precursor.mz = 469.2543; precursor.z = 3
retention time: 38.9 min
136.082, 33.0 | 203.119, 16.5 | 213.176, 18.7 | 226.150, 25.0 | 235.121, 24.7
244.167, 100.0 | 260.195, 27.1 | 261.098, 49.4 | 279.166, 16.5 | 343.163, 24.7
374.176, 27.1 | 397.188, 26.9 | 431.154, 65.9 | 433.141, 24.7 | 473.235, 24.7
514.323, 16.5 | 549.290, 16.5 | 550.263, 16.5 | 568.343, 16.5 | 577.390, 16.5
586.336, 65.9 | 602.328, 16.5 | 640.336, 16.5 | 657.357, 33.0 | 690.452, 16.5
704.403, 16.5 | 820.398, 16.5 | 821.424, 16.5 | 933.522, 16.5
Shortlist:
- IVMELYANEVPK: 90%
Modifications: none
Formula: C64H104N14O19S
Mass error: +6.2 ppm
Bonds covered: 5 of 11
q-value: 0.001
Peak identities:
m/z 244.167: y2
m/z 343.163: internal-NEV
m/z 374.176: internal-MEL
m/z 473.235: b4
m/z 586.336: b5
m/z 640.336: y6-NH3
m/z 657.357: y6
m/z 820.398: b7
m/z 933.522: y8

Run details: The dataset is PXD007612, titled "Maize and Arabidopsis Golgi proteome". The study covers Arabidopsis thaliana and Zea mays. Protein digestion was performed with trypsin. The experiment used TripleTOF 5600 as its mass spectrometer.